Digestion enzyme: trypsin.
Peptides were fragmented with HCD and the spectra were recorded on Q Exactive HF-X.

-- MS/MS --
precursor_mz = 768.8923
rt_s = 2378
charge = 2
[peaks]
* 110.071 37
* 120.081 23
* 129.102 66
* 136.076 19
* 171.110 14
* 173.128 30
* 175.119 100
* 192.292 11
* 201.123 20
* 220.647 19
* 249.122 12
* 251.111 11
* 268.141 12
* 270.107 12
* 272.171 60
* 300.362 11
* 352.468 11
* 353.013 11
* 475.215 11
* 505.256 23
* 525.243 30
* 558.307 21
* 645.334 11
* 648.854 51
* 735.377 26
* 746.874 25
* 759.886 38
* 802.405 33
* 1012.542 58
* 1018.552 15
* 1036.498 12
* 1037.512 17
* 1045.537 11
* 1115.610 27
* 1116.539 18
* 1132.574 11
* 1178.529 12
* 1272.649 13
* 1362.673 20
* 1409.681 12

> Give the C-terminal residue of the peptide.
Arginine, i.e. R.

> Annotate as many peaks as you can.
m/z 175.119: y1
m/z 475.215: y4-NH3
m/z 525.243: b4
m/z 648.854: y11++
m/z 735.377: b6
m/z 759.886: precursor-H2O++
m/z 802.405: y7
m/z 1012.542: y9
m/z 1045.537: b9
m/z 1132.574: b10
m/z 1362.673: b12

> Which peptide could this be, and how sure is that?
(-17.03)-QEQRPLPNVSTER (0.99)

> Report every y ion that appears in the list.
y1, y7, y9 and y11.

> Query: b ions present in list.
b4, b6, b9, b10 and b12.

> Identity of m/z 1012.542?
m/z 1012.542, ion y9, the last 9 residues (PLPNVSTER), charge 1+.

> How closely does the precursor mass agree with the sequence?
m/z calculated: 768.8919. Resulting error: +0.5 ppm.